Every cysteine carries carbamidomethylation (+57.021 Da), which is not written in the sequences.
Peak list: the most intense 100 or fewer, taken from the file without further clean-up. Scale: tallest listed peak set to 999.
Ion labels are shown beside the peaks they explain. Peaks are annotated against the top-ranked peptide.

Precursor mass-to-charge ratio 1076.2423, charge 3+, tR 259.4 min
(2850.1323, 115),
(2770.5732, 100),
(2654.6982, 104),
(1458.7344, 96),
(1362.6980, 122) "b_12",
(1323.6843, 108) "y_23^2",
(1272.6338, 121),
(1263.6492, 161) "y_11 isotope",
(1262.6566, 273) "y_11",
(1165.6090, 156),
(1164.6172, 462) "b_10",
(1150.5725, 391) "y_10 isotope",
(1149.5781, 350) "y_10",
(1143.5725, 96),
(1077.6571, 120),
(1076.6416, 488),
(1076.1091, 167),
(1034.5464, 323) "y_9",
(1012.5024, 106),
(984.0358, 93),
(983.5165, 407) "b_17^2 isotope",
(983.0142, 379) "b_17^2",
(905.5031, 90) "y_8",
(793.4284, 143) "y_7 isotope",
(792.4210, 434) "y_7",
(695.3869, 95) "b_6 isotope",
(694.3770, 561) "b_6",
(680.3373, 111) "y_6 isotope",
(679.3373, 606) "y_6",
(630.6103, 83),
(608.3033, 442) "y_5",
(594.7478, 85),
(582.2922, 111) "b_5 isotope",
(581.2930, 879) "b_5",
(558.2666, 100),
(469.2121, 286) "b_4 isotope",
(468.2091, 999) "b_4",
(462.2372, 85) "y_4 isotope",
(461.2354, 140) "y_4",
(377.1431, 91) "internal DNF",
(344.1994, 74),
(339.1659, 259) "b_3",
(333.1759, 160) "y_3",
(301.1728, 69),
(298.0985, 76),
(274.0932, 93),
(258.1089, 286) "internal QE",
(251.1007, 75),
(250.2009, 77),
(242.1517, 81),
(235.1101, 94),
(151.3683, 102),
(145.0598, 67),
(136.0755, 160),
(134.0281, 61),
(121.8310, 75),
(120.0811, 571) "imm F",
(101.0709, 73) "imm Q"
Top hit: [Gln->pyro-Glu]-QVQELIINKDPTLLDNFLDEIIAFQADK, high, 90%
Mods: cyclisation to pyroglutamate on the N-terminus
Chemical formula: C147H232N34O47
Precursor mass error: +7.5 ppm
Share of listed intensity explained: 75%
Cleavages seen: 15 of 27
Taxon: Homo sapiens
Neutral mass: 3225.705 Da

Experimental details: Taxon: Homo sapiens. Recorded for this sample: strain: HCT116; material: cells; medium: SILAC RPMI 1640 with dialysed fetal bovine serum; method: triple SILAC, Q Exactive DDA Top12 proteome. enzyme=trypsin. Peptide fragmentation: HCD.